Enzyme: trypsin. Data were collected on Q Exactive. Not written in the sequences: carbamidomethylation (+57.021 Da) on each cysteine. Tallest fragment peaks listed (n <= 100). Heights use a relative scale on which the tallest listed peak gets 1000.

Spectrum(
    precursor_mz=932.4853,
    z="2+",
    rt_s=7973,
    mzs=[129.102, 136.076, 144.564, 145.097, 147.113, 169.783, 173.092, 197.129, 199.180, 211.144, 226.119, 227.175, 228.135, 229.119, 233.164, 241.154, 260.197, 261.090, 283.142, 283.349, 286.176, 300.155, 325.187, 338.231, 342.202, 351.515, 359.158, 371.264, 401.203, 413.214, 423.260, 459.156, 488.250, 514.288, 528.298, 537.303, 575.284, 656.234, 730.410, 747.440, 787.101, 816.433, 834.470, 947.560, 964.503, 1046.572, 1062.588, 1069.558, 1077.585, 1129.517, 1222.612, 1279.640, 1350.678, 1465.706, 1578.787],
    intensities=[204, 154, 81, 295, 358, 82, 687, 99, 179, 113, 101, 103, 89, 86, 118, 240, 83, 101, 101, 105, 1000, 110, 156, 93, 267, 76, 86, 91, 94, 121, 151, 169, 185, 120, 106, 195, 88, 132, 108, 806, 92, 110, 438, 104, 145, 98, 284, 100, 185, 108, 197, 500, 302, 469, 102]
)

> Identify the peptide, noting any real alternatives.
TALLDAGCDLSPLNYIK (90%)

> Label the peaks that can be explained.
147.113 [y1], 260.197 [y2], 423.260 [y3], 537.303 [y4], 747.440 [y6], 834.470 [y7], 947.560 [y8], 1062.588 [y9], 1222.612 [y10], 1279.640 [y11], 1350.678 [y12], 1465.706 [y13], 1578.787 [y14], 173.092 [b2], 286.176 [b3], 514.288 [b5], 129.102 [y1-H2O], 730.410 [y6-NH3], 145.097 [a2], 199.180 [int. LL-CO], 211.144 [int. PL], 227.175 [int. LL], 228.135 [int. LN], 229.119 [int. LD], 300.155 [int. LDA], 325.187 [int. PLN], 342.202 [int. LLD], 488.250 [int. PLNY], 136.076 [imm. Y]

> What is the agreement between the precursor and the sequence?
The error is +6.0 ppm, given a calculated m/z of 932.4797.

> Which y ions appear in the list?
y1, y2, y3, y4, y6, y7, y8, y9, y10, y11, y12, y13 and y14.